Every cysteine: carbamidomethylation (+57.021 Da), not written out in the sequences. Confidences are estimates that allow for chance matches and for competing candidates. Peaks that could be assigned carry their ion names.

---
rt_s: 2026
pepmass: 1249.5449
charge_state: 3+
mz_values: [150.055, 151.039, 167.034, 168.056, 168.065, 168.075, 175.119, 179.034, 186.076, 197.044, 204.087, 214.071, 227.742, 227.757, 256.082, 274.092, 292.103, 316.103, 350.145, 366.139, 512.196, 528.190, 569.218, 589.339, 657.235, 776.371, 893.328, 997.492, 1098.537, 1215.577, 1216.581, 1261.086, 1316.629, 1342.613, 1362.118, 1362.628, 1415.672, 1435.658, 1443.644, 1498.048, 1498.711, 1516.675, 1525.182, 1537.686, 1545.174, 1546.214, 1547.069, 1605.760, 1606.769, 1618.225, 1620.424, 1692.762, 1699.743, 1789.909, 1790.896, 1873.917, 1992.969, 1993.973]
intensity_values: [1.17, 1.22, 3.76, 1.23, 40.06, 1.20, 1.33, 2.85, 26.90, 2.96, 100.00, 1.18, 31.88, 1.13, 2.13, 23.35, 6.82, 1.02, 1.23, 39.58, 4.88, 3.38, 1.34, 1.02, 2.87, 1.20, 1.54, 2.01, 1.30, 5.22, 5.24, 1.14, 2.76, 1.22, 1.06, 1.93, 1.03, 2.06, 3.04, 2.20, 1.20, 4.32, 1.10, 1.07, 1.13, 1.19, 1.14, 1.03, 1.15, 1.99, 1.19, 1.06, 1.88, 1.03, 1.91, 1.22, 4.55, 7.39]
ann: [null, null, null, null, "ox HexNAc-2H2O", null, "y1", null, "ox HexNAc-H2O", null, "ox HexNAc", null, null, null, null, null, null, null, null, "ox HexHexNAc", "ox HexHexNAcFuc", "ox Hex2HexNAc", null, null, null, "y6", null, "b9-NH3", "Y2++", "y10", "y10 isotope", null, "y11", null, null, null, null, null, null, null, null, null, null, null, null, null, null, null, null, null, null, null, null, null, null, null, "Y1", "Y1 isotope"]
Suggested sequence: FLNVTPNVEVNVECR, glycosylated (about 1956 Da of glycan, composition uncertain), taking the precursor as the M+1 isotope peak
Chance of being right: 90%

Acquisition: The protein sample was treated with trypsin for digestion. Peptides were fragmented with HCD.